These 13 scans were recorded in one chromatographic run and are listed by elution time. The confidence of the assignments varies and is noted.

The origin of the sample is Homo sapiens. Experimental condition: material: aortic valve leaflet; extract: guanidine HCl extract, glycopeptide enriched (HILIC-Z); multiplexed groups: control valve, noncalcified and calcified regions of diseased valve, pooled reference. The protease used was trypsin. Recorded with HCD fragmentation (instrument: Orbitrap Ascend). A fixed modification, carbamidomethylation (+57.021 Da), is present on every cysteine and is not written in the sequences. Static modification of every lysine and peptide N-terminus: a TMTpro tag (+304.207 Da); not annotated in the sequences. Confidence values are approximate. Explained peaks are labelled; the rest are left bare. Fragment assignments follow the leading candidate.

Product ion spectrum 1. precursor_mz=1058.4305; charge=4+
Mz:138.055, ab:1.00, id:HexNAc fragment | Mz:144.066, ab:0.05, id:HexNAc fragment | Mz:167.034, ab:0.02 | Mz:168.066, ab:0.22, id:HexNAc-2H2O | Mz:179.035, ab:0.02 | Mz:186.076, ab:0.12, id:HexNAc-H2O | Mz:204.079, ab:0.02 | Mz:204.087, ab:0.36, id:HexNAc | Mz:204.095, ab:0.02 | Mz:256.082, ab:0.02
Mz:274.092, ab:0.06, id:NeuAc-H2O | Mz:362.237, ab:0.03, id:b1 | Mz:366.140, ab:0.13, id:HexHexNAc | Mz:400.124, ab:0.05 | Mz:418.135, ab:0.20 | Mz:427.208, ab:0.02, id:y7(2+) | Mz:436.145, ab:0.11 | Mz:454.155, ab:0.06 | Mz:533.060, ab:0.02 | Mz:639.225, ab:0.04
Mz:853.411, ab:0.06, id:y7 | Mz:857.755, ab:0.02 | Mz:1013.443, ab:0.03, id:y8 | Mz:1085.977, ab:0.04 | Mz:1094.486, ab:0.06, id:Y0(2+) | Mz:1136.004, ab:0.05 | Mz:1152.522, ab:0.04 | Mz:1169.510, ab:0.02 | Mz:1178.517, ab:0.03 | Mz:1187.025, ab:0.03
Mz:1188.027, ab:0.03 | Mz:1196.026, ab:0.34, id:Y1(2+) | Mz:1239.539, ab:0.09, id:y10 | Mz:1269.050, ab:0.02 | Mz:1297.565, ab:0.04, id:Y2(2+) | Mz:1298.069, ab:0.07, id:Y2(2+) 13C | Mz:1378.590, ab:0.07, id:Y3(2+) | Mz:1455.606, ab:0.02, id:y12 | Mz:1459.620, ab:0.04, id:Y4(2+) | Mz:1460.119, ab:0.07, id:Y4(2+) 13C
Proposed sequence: GPNCSEPECPGNCHLR carrying about 2043 Da of N-glycan of unsettled composition
How sure: strong, 90%

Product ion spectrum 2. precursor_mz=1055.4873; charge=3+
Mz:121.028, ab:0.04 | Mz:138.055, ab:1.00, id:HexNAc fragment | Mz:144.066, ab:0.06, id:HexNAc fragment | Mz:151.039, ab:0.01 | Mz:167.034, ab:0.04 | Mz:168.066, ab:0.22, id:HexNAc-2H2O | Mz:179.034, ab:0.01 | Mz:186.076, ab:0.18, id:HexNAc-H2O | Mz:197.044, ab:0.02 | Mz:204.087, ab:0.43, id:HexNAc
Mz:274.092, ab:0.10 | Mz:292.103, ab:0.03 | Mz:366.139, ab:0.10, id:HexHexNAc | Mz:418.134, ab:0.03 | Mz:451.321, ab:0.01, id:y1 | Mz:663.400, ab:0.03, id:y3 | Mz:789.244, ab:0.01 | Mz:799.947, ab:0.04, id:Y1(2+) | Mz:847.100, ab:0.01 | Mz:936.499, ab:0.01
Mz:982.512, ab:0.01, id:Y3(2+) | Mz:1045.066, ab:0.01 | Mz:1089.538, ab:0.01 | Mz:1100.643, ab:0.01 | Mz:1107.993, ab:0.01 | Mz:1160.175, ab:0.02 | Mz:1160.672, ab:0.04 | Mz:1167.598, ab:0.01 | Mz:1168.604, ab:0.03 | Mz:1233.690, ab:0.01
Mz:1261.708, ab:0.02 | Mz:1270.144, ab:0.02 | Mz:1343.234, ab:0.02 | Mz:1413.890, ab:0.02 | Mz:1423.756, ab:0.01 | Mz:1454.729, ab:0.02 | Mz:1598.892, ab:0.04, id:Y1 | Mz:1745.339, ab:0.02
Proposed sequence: NNSIPDK carrying about 1769 Da of N-glycan of unsettled composition
How sure: strong, 90%

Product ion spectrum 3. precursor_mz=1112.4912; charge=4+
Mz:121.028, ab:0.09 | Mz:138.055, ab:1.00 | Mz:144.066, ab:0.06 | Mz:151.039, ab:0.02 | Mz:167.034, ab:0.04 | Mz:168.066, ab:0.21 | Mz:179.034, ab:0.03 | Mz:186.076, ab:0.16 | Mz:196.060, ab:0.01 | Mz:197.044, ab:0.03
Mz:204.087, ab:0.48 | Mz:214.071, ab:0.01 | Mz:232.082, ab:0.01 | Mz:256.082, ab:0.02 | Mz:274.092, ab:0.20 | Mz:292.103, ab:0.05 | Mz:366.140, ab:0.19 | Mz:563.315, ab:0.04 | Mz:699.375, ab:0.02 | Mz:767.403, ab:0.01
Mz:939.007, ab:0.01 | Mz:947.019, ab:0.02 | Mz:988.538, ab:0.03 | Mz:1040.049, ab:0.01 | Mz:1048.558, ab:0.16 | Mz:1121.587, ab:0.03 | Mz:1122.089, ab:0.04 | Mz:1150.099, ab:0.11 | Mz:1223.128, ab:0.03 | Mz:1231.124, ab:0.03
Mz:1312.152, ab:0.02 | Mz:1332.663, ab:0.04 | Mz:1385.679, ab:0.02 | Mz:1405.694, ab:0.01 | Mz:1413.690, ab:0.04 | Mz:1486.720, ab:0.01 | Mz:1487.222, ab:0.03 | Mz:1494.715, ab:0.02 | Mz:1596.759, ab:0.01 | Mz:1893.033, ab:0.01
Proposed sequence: unidentified

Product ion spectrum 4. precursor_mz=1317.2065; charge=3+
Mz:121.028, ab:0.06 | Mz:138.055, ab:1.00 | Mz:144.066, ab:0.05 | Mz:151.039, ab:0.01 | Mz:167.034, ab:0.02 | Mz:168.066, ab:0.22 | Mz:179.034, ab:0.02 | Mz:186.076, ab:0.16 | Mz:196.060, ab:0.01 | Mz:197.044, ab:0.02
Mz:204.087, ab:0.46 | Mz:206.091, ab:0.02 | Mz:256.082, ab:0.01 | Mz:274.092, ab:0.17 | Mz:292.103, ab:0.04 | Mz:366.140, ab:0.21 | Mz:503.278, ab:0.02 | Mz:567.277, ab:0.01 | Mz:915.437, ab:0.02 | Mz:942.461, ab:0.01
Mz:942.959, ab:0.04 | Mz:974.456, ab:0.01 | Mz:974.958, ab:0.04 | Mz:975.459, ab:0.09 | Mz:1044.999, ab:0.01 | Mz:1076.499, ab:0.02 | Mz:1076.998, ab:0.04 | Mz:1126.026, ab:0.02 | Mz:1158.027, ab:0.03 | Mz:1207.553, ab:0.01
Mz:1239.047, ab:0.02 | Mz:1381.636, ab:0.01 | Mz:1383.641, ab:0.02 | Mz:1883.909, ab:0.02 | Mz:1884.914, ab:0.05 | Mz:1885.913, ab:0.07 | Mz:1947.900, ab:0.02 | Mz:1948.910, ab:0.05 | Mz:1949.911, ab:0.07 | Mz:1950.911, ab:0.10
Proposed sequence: not identified

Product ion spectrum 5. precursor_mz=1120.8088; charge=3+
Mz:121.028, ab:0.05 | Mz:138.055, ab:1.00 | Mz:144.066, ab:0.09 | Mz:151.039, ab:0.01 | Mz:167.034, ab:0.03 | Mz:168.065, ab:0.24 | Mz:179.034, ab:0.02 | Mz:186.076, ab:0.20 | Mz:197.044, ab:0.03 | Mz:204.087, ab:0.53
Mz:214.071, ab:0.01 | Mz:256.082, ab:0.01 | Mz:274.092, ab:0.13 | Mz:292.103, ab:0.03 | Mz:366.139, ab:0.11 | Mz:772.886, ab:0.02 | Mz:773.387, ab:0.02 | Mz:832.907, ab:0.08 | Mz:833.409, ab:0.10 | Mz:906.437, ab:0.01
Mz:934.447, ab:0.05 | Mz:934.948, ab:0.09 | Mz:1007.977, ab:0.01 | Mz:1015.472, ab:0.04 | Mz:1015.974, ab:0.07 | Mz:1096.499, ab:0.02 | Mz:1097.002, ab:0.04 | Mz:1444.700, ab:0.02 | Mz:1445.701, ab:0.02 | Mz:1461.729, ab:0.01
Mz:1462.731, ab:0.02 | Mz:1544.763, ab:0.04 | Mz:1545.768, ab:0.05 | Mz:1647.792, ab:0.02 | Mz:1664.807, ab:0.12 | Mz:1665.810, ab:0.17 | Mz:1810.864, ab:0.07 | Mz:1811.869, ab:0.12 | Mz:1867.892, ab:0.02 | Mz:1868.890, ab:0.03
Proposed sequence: unassigned

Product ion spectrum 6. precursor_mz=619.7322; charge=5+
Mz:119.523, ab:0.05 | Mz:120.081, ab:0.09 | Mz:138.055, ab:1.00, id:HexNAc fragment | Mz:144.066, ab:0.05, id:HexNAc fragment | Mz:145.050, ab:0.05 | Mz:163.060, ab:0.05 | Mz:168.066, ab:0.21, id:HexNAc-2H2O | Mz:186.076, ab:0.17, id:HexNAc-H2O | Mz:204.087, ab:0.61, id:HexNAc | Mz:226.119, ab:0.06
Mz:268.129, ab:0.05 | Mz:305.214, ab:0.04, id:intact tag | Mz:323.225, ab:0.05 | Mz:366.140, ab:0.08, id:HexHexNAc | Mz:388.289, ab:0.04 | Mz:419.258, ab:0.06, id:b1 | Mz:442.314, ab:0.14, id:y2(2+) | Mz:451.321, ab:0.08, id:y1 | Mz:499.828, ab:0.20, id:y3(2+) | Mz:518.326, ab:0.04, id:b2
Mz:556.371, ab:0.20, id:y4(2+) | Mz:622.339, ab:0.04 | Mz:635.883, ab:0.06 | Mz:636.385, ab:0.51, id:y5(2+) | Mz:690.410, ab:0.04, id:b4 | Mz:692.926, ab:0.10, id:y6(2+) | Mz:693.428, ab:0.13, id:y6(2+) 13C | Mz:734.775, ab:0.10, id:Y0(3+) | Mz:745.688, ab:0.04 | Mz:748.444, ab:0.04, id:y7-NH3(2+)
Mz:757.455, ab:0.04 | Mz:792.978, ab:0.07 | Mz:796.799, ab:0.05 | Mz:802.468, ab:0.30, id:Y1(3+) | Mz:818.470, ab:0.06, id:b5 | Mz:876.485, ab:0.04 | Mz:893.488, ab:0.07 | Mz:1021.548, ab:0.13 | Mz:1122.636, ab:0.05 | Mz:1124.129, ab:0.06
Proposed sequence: N[+892.3172]VTAQICIDKK
How sure: strong, 90%
Elemental formula: C112[13C]21H227N21[15N]6O52S
Precursor error: +1.6 ppm
Bond coverage: 9 of 10
Order not shown by the fragments: T3-A4

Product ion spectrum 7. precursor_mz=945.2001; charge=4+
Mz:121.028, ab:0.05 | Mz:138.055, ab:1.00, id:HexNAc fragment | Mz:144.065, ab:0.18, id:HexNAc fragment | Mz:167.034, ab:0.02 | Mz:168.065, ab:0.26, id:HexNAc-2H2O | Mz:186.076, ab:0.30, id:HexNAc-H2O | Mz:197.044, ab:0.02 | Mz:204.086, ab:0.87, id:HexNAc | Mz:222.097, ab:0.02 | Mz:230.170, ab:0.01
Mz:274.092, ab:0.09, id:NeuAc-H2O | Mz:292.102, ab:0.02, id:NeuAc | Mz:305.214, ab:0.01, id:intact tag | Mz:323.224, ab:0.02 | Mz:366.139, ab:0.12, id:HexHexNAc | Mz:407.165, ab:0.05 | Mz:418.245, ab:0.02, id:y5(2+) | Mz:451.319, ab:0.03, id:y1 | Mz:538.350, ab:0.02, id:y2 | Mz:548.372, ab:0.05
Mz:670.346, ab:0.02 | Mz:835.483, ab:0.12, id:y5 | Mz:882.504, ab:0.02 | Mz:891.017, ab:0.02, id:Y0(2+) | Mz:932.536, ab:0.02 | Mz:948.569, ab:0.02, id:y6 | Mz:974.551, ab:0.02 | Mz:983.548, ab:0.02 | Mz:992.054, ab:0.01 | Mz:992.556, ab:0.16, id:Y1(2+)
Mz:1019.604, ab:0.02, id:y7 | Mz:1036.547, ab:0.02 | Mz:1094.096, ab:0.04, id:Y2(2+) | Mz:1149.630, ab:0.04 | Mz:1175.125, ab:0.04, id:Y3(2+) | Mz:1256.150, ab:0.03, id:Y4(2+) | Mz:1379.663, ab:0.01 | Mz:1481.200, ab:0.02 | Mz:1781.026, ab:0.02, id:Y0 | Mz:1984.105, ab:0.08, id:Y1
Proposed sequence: N[+1995.7301]ETLALPAESK as its M+1 isotope
How sure: strong, 90%
Elemental formula: C143[13C]14H260N22[15N]4O78
Bond coverage: 5 of 10
Order not shown by the fragments: N1-L4, P7-E9

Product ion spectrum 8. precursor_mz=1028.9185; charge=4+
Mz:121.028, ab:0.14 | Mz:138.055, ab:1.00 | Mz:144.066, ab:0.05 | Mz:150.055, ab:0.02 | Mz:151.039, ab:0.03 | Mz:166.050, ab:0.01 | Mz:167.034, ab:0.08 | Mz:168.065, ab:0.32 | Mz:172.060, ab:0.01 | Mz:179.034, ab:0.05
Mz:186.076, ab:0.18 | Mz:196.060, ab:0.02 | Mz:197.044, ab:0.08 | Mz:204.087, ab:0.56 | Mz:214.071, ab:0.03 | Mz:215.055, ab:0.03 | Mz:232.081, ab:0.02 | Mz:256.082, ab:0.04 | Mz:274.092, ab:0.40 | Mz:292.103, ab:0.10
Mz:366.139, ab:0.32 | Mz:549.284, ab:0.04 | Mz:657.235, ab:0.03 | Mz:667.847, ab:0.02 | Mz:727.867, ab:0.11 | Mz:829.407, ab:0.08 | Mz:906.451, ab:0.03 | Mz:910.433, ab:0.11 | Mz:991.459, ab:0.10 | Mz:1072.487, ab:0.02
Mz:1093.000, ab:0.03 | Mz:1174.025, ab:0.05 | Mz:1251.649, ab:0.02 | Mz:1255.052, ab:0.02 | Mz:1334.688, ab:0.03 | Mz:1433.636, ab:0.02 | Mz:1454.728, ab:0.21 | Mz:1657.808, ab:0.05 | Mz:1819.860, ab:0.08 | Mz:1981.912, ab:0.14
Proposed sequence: none found

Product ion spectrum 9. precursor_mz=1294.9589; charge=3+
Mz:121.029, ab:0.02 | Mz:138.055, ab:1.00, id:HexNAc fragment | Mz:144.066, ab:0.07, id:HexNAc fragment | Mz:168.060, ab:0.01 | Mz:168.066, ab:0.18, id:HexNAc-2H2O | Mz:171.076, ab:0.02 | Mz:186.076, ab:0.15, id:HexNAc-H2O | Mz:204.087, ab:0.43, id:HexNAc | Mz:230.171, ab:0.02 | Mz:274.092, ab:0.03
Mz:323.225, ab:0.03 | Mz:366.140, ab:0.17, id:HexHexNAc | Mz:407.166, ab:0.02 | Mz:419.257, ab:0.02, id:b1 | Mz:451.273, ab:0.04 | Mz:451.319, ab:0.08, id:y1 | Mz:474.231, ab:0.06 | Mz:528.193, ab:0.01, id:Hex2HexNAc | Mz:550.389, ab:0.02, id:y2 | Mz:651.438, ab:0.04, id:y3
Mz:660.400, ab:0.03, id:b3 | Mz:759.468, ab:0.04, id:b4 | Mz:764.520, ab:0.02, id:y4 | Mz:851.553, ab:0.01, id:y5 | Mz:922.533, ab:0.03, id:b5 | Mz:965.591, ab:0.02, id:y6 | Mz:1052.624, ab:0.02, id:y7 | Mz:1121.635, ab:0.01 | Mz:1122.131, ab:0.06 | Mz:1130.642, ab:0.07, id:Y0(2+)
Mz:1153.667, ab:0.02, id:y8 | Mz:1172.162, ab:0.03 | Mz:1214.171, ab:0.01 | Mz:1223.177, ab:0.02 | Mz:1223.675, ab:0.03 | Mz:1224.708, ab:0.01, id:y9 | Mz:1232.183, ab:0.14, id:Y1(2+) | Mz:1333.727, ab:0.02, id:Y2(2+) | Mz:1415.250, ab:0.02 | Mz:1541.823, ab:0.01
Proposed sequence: NLQVYNATSNSLTVK plus an N-glycan near 1623 Da; its composition is open
How sure: strong, 90%

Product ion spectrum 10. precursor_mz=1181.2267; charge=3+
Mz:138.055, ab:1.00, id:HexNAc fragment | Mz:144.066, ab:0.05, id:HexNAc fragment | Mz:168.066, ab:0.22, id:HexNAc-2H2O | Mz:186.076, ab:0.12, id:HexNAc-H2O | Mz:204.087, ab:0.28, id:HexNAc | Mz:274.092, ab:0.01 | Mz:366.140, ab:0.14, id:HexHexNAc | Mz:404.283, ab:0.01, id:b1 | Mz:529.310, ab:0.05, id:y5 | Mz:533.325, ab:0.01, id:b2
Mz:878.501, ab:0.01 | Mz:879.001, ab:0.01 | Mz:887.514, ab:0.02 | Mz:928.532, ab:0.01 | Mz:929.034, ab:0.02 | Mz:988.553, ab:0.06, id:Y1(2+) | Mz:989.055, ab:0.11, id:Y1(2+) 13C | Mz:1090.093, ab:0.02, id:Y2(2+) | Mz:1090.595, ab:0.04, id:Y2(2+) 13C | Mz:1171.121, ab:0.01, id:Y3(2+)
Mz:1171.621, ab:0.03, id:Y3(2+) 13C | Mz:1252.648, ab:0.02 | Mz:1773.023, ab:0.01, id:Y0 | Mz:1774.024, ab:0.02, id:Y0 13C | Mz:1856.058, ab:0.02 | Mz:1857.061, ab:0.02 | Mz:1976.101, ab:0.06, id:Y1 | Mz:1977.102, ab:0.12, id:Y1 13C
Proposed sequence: VEAAQNLTLPGSLR plus an N-glycan near 1769 Da; its composition is open
How sure: strong, 90%

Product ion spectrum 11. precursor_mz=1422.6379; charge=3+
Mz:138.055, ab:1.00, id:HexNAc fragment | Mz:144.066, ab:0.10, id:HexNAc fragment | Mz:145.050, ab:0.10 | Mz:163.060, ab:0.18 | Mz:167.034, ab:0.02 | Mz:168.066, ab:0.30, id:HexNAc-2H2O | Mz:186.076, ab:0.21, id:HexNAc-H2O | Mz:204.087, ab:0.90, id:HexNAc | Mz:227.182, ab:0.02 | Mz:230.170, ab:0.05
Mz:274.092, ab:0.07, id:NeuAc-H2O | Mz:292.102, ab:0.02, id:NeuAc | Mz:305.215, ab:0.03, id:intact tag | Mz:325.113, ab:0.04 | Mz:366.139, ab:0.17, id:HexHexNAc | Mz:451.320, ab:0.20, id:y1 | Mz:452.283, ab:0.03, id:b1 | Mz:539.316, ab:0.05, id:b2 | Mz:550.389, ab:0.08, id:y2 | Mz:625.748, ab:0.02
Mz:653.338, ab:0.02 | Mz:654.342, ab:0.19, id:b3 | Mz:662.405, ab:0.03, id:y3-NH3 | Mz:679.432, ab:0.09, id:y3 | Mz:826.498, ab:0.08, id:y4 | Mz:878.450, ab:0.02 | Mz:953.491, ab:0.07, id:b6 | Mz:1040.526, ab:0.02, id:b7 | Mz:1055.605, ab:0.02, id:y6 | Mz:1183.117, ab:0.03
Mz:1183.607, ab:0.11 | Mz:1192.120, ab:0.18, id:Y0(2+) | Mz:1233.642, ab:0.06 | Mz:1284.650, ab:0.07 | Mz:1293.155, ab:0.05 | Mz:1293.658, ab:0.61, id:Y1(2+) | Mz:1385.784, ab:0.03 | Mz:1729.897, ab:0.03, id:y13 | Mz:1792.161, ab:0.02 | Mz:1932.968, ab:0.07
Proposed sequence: FSDGLESNSSTQFEVK carrying about 1882 Da of N-glycan of unsettled composition, taking the precursor as the M+1 isotope peak
How sure: strong, 90%

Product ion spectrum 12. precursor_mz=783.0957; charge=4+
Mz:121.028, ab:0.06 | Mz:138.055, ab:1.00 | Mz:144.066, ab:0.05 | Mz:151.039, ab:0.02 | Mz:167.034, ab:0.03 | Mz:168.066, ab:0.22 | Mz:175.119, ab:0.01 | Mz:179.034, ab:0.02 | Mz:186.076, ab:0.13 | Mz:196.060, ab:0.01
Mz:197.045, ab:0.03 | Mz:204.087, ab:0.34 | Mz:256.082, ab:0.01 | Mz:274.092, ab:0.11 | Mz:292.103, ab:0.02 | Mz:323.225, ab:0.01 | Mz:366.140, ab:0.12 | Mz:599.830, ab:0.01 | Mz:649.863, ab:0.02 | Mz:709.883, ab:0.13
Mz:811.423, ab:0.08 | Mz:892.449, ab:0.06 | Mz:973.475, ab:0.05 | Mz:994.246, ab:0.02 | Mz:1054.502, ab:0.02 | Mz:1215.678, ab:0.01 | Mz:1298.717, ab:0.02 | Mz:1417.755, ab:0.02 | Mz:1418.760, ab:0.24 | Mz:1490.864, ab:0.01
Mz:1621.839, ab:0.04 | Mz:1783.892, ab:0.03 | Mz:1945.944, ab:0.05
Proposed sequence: unidentified

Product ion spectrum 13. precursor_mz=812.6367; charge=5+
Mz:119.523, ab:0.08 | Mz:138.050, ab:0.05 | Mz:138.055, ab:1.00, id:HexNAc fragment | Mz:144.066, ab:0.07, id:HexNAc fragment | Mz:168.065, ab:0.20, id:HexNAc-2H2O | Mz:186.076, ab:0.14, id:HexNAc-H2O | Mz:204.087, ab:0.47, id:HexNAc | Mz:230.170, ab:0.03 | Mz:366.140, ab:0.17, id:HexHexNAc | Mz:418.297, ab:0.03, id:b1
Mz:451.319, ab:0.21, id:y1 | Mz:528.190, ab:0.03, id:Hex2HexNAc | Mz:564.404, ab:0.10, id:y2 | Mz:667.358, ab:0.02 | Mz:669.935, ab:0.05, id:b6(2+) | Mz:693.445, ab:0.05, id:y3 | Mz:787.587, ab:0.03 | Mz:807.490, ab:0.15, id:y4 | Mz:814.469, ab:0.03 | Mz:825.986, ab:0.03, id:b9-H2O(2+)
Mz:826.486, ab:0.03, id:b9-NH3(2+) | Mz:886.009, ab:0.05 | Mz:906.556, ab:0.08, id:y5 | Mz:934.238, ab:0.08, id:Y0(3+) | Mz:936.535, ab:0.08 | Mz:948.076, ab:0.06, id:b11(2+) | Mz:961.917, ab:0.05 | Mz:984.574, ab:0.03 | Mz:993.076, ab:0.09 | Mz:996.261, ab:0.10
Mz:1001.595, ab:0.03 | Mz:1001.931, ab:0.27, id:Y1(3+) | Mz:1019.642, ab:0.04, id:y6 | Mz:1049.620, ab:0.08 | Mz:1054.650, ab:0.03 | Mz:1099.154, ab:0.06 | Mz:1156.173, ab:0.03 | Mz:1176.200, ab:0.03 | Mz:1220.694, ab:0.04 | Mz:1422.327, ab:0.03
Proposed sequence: IFLKEVN[+1257.4494]DTLLVNELK as its M+1 isotope
How sure: strong, 90%
Elemental formula: C159[13C]21H300N26[15N]6O70
Bond coverage: 8 of 15
Order not shown by the fragments: F2-V6, N7-L10